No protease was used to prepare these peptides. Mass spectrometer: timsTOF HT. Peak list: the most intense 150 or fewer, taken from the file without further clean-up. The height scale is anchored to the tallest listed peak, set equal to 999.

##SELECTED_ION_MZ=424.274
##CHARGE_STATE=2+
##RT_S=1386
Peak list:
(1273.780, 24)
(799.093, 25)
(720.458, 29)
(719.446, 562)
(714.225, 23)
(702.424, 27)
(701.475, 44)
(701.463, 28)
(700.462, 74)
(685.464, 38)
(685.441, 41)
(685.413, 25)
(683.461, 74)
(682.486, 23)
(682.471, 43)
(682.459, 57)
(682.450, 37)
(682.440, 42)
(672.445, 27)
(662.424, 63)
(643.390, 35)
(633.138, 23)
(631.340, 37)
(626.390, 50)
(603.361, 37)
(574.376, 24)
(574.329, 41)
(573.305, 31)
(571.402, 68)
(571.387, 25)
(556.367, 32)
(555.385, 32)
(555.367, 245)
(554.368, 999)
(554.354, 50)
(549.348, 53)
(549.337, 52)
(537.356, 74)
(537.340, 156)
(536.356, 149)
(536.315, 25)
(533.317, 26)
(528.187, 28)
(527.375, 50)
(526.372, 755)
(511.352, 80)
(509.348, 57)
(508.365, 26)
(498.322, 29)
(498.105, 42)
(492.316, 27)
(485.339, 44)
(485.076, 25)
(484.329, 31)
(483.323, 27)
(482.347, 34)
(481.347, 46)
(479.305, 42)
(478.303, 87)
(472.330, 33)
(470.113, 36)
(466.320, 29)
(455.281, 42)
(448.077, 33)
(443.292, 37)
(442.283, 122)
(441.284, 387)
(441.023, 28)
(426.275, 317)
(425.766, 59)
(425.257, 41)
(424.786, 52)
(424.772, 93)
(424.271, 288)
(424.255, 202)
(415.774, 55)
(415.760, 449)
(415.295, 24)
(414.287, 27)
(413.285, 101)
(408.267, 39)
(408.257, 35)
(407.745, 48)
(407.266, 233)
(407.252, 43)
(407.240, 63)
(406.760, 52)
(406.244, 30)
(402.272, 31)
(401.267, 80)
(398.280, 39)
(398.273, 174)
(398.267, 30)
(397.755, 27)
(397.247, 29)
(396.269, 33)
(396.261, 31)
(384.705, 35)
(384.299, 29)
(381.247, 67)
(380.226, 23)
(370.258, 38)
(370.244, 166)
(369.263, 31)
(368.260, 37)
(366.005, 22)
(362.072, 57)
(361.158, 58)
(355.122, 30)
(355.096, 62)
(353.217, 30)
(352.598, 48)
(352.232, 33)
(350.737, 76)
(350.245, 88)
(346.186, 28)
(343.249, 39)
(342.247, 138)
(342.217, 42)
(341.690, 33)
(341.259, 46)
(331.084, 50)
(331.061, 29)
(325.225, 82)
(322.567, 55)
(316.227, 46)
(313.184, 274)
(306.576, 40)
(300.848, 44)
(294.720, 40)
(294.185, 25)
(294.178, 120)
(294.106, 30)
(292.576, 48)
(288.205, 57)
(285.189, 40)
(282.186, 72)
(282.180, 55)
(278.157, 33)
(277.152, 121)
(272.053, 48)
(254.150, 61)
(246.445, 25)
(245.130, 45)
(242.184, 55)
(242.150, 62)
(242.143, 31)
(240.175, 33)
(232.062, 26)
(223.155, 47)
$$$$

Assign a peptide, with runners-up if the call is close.
#1 KGLAALKF (confidence 0.99)

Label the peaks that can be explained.
y(2) = 294.178, y(3) = 407.266, y(4) = 478.303, y(5) = 549.337, y(6) = 662.424, y(7) = 719.446, b(4) = 370.244, b(5) = 441.284, b(6) = 554.368, b(7) = 682.459, y(2)-NH3 = 277.152, y(7)-NH3 = 702.424, b(3)-NH3 = 282.180, b(4)-H2O = 352.232, b(4)-NH3 = 353.217, b(6)-H2O = 536.356, b(6)-NH3 = 537.340, a(5) = 413.285, a(6) = 526.372, parent-NH3 2+ = 415.760, parent 2+ = 424.271, internal GLA = 242.150, y(2)-NH3 13C = 278.157, y(3) 13C = 408.267, a(5) 13C = 414.287, parent 2+ 13C = 424.772, y(4) 13C = 479.305, a(6) 13C = 527.375, b(6)-H2O 13C = 537.356, b(6) 13C = 555.367, b(6) 13C2 = 556.367

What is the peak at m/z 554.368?
The ion observed at m/z 554.368 is b(6). It represents the first 6 residues (KGLAAL), charge 1+.

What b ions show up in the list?
b4, b5, b6 and b7.